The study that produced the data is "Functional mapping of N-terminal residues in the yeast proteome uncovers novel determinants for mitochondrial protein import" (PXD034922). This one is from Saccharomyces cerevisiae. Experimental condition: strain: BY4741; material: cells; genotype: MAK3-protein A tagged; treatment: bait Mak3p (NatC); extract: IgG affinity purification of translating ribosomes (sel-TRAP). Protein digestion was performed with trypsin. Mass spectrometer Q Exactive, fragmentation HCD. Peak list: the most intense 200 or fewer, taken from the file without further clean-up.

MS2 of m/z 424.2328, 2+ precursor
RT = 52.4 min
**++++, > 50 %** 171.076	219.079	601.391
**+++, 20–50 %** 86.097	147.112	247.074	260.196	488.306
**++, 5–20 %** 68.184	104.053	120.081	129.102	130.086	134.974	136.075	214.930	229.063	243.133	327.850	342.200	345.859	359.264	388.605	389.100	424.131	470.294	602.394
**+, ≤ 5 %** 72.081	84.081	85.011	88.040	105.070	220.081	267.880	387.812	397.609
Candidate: DMLEVLK
How sure: 0.99
Formula: C37H66N8O12S | Theoretical neutral mass: 846.4521 Da | Precursor mass error: -1.2 ppm | Explained intensity: 67% | Cleavages seen: 5 of 6 | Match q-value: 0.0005 | Taxon: Saccharomyces cerevisiae | Observed mass: 846.451 Da | Residues the ladder does not order: D1-M2
Peak annotations:
* 72.081 = Imm-V
* 84.081 = Imm-K-NH3
* 86.097 = Imm-L/I
* 88.040 = a1
* 104.053 = Imm-M
* 129.102 = y1-H2O
* 130.086 = y1-NH3
* 147.112 = y1
* 219.079 = a2
* 220.081 = a2 isotope
* 229.063 = b2-H2O
* 243.133 = int. LE
* 247.074 = b2
* 260.196 = y2
* 342.200 = int. LEV
* 359.264 = y3
* 470.294 = y4-H2O
* 488.306 = y4
* 601.391 = y5
* 602.394 = y5 isotope